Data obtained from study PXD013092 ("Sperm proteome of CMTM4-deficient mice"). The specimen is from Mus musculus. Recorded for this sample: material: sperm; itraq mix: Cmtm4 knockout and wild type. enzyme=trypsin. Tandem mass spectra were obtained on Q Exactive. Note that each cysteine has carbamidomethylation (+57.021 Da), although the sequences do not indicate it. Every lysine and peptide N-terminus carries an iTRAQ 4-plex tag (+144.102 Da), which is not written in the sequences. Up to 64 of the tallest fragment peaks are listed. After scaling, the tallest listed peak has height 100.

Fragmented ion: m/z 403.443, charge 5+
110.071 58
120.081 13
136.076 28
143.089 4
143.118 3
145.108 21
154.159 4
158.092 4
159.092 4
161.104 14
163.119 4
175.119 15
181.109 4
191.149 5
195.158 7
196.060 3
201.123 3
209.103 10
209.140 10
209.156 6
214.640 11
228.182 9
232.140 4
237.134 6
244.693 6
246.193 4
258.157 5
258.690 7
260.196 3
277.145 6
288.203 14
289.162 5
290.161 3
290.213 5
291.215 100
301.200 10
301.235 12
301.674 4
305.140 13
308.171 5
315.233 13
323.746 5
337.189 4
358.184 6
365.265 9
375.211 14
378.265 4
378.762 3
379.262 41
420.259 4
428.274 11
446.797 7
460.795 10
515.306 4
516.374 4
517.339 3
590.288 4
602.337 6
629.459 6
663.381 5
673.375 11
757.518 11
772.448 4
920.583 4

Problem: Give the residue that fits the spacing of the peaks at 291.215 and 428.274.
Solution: A gap of 137.059 fits histidine (H), residue mass 137.059.

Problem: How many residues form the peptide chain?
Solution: The peptide is 14 residues long.

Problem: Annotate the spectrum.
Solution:
291.215 → y1
428.274 → y2
214.640 → y2^2
515.306 → y3
258.157 → y3^2
602.337 → y4
301.674 → y4^2
673.375 → y5
337.189 → y5^2
772.448 → y6
209.156 → b1^2
516.374 → b2
258.690 → b2^2
629.459 → b3
315.233 → b3^2
757.518 → b4
379.262 → b4^2
920.583 → b5
460.795 → b5^2
517.339 → b6^2
181.109 → AH-CO internal
209.103 → AH internal
209.140 → HV-CO internal
237.134 → HV internal
308.171 → AHV internal
110.071 → Imm-H
136.076 → Imm-Y
145.108 → cleaved tag

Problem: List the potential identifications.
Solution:
  KVIQYLAHVASSHK: 99%

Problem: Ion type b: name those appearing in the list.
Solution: b1, b2, b3, b4, b5 and b6.

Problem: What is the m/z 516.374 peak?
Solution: The m/z 516.374 peak is b2, meaning the first 2 residues (KV), charge 1+.

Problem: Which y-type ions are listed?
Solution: y1, y2, y3, y4, y5 and y6.

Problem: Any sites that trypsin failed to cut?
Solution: It contains 1, located after K1.